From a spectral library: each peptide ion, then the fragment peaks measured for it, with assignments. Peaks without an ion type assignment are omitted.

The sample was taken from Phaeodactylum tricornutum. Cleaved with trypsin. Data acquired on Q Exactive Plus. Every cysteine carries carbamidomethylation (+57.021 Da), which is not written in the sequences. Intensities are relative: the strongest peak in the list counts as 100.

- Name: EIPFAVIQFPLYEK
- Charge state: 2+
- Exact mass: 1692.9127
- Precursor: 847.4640
peak, mass, norm. int. %, Annotation
1, 120.080, 33, imm F
2, 129.101, 24, y1-H2O
3, 130.085, 3, y1-NH3
4, 136.075, 41, imm Y
5, 143.117, 9, internal-AV-CO
6, 147.112, 15, y1
7, 171.112, 5, internal-AV
8, 183.148, 7, internal-IP-CO
9, 185.164, 5, internal-VI-CO
10, 211.142, 14, internal-IP
11, 213.158, 5, internal-VI
12, 215.137, 49, a2
13, 217.132, 69, internal-PF-CO
14, 219.111, 8, internal-FA
15, 225.122, 6, b2-H2O
16, 242.149, 12, internal-IQ
17, 243.131, 15, b2
18, 245.127, 70, internal-PF
19, 258.143, 10, y2-H2O
20, 316.163, 100, internal-PFA
21, 341.216, 5, internal-VIQ
22, 374.204, 9, internal-PLY
23, 415.232, 45, internal-PFAV
24, 439.216, 21, y3
25, 469.242, 11, b4-H2O
26, 503.246, 18, internal-PLYE
27, 528.315, 7, internal-PFAVI
28, 540.279, 8, b5-H2O
29, 558.289, 6, b5
30, 649.351, 80, y5
31, 656.373, 11, internal-PFAVIQ
32, 657.361, 6, b6
33, 796.419, 43, y6
34, 906.462, 8, y7-H2O
35, 907.451, 18, y7-NH3
36, 924.476, 22, y7
37, 1037.561, 53, y8
38, 1136.633, 25, y9
39, 1207.668, 36, y10
40, 1354.734, 10, y11
//
Assignment confidence: 99%